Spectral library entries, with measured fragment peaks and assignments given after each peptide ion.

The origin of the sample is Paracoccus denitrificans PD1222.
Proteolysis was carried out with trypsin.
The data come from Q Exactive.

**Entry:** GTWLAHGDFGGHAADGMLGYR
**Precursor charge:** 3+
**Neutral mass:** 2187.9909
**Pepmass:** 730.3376
mass  I(rel)  assignment
155.08  87
159.09  473  imm(W)
175.12  111  y1
187.09  50
201.09  45
209.10  97
226.15  95
251.10  170
254.15  207
272.18  46
279.10  127
310.12  42  int. HGD
323.17  142
327.15  296  b3-H2O
328.19  58
345.16  175  b3
350.14  43
351.17  183
369.18  711
371.19  43
395.20  69  y3
422.24  117
440.25  248
450.23  66
458.24  42  b4
464.25  59
468.25  999
478.28  46
479.28  47
553.34  159
571.23  61
581.33  497
604.78  90
613.34  91
618.78  63  b12²⁺
638.34  46  a6
642.26  47
654.30  43  b13²⁺
665.34  51
666.34  55  b6
676.32  89  y13²⁺
696.35  292  y6
762.34  118  y15²⁺
765.39  84
766.39  168
811.38  125  y7
830.87  225  y16²⁺
838.39  44  b8
866.38  96  y17²⁺
866.89  129  y17²⁺ isotope
882.41  309  y8
886.44  71
922.93  42  y18²⁺
923.43  65  y18²⁺ isotope
953.45  292  y9
979.50  59
980.51  92
1040.52  40
1090.52  44  y10
1099.49  100  b11
1109.55  60
1180.59  52
1204.55  52  y12
1523.67  52  y15
Confidence: 0.99

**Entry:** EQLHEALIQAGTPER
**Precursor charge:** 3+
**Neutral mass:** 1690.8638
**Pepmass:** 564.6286
mass  I(rel)  assignment
120.08  237
129.07  137  int. AG
129.10  234
130.09  116
131.08  48
136.08  198
143.12  107
146.06  54
147.11  248
155.08  64
157.13  47
158.09  48  y1-NH3
169.13  52
171.11  144
174.06  67
175.12  530  y1
196.14  56
197.13  218
201.11  57  y3²⁺
213.12  55
214.16  181  int. QL-CO
227.10  47  int. PE
228.13  199
230.11  67  a2
240.10  56  b2-H2O
242.15  217  int. QL
258.11  61  b2
262.15  58
267.15  67
296.20  53
297.20  154
316.16  47
341.19  156
370.69  210  y7-H2O²⁺
384.19  202  y3-NH3
391.19  53
401.22  359  y3
451.23  71  int. LHEA
502.26  117  y4
505.24  112
525.31  67
541.27  139  y5-H2O
546.30  295
556.29  50
559.28  765  y5
612.31  172  y6-H2O
619.28  135  b5-H2O
630.32  999  y6
637.30  183  b5
690.32  316  b6-H2O
704.34  50
708.33  489  b6
740.37  129  y7-H2O
741.36  319  y7-NH3
742.35  119
758.38  526  y7
788.41  230
793.42  135  a7
803.41  267  b7-H2O
804.40  114  b7-NH3
821.42  822  b7
871.46  48  y8
887.44  55
934.50  239  b8
Confidence: 0.99

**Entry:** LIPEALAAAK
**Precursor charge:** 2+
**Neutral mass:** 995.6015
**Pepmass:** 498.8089
mass  I(rel)  assignment
70.07  624  imm(P)
72.08  251
74.06  71
84.05  40  imm(E-H2O)
84.08  160  imm(K-NH3)
86.10  999  imm(L/I)
101.07  26
102.06  69  imm(E)
104.05  67
110.07  124
115.09  20  int. AA-CO
120.08  118
129.10  183  y1-H2O
130.07  22
130.09  29  y1-NH3
136.08  90
141.10  19
143.08  21  int. AA
143.12  25
147.11  111  y1
155.08  21
157.10  20
158.09  23
159.09  29
169.13  28
175.12  96
183.11  20
185.13  29  int. AL
186.82  20
197.13  23
199.11  104  int. PE-CO
199.18  398  a2
213.09  67
227.10  104  int. PE
227.18  68  b2
227.76  22
237.12  90
298.14  38  int. PEA
326.17  28
360.23  28  y4
385.72  280  y8²⁺
402.25  21
411.22  22
531.29  26
544.35  140  y6
624.33  25
630.36  23
673.39  95  y7
727.41  31
770.44  237  y8
Confidence: 0.99

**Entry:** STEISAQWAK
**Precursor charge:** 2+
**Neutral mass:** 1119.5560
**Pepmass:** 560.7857
mass  I(rel)  assignment
84.05  109  imm(E-H2O)
84.08  54  imm(K-NH3)
86.10  198  imm(L/I)
98.06  120
101.07  134  imm(Q)
102.06  446  imm(E)
116.07  488
129.07  36
129.10  97  y1-H2O
130.05  38
130.07  43
130.09  107  y1-NH3
143.08  434
145.06  16
147.11  189  y1
159.08  69  int. SA
159.09  67  imm(W)
161.09  621  a2
171.08  965  b2-H2O
189.09  561  b2
197.13  176
200.10  71  int. AQ
200.14  17  y2-H2O
201.12  57  y2-NH3
203.10  78  int. TE-CO
213.09  41  int. TE-H2O
215.14  184  int. EI-CO
218.15  203  y2
225.12  43  int. EI-H2O
231.10  114  int. TE
243.13  55  int. EI
258.12  16  int. WA
272.12  71
287.13  202  int. SAQ
300.12  901  b3-H2O
312.16  60
315.14  35  int. QW
318.13  340  b3
345.68  39  y6²⁺
365.18  28
383.19  47
386.18  72  int. AQW
400.22  47  int. ISAQ
403.22  30  a4
404.23  413  y3
413.20  43  b4-H2O
431.21  18  b4
445.22  18
473.21  98  int. SAQW
511.25  16
514.28  46  y4-H2O
515.26  81  y4-NH3
526.24  18
532.29  129  y4
544.25  79
551.78  16  precursor-H2O²⁺
586.30  36  y5-NH3
603.32  219  y5
657.34  32
672.35  17  y6-H2O
690.36  999  y6
803.44  483  y7
914.48  53  y8-H2O
932.48  359  y8
Confidence: 0.99

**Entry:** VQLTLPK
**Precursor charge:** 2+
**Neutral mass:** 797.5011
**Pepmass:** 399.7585
mass  I(rel)  assignment
70.07  86  imm(P)
72.08  999  imm(V)
74.06  15  imm(T)
83.05  12
84.05  22  imm(Q-NH3)
84.08  67  imm(K-NH3)
86.10  200  imm(L/I)
101.07  14  imm(Q)
102.06  16
115.09  16
117.10  168
120.08  16
129.10  151  y1-H2O
130.09  16  y1-NH3
136.08  18
142.11  16
147.11  63  y1
157.10  14
159.09  21
170.06  16
173.13  27
175.12  44
183.11  16
187.14  12  int. LT-CO
194.08  23
197.13  33  int. LT-H2O
200.14  18  a2
201.12  14
207.11  15
211.11  87  b2-NH3
215.14  56  int. LT
226.15  70  y2-H2O
228.13  169  b2
228.65  35
242.15  19  int. QL
243.13  26
244.17  410  y2
310.21  17
325.19  17  int. QLT-H2O
326.17  13
341.22  57  b3
343.20  16  int. QLT
357.25  50  y3
359.24  12
438.27  14
456.29  95
458.30  37  y4
547.30  11
555.36  14
571.38  121  y5
682.42  62  y6-NH3
699.44  52  y6
Confidence: 0.99

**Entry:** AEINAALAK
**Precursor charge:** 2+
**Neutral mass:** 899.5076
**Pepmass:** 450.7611
mass  I(rel)  assignment
70.07  363
72.08  272
84.05  73  imm(E-H2O)
84.08  25  imm(K-NH3)
86.10  999  imm(L/I)
87.06  25  imm(N)
88.04  29
102.06  239  imm(E)
120.08  45
127.09  78
129.10  75  y1-H2O
130.09  30  y1-NH3
141.10  109
147.11  95  y1
155.08  181
158.09  33
169.10  147
173.09  594  a2
175.12  261
185.09  49
186.09  46
186.12  859
195.08  27
196.14  27
197.13  47
199.18  27
200.14  33  y2-H2O
201.09  483  b2
213.09  93
214.12  132
215.14  32
218.15  125  y2
228.13  57
231.10  48
241.08  35
257.12  121  int. NAA
259.09  58
261.16  35
269.12  68
299.17  39  int. INA
318.18  33
326.17  55
331.23  89  y3
343.68  220
353.18  16
354.17  39
361.18  41
370.21  105  int. INAA
397.22  28
402.27  89  y4
415.23  323
433.22  37
441.25  39
473.31  114  y5
474.27  205
528.31  36
561.30  17
570.32  33  y6-NH3
587.35  233  y6
589.29  122
660.37  50
686.35  425
700.44  256  y7
811.46  16  y8-H2O
Confidence: 0.99